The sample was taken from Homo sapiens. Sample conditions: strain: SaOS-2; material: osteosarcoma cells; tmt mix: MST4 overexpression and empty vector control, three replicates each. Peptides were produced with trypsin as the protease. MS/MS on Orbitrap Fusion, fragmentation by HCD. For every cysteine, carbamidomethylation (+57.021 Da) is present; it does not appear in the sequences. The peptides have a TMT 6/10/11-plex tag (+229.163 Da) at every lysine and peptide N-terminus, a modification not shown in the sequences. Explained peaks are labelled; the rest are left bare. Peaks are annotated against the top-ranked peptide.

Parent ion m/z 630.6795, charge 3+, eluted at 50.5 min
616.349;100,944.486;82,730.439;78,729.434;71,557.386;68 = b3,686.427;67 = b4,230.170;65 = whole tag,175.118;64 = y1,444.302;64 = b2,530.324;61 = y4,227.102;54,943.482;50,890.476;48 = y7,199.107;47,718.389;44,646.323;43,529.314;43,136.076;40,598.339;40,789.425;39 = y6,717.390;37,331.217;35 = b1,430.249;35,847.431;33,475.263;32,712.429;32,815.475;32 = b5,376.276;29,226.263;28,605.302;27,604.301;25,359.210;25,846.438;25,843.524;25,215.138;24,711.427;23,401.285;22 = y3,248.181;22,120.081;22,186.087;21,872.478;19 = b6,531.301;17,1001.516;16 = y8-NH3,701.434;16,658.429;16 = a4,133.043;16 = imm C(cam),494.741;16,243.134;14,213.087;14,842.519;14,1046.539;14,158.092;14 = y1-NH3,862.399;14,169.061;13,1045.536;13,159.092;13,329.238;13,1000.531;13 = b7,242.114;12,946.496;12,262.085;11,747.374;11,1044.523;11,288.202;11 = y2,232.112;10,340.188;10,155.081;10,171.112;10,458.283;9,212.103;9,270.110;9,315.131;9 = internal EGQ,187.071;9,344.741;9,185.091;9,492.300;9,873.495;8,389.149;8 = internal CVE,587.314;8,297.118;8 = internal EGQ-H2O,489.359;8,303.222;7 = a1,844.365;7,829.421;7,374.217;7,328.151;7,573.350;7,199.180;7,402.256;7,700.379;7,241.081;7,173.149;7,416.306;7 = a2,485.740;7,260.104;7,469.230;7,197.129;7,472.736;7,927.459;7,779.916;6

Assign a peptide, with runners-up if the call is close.
TILEEGQTCVELIR [99%]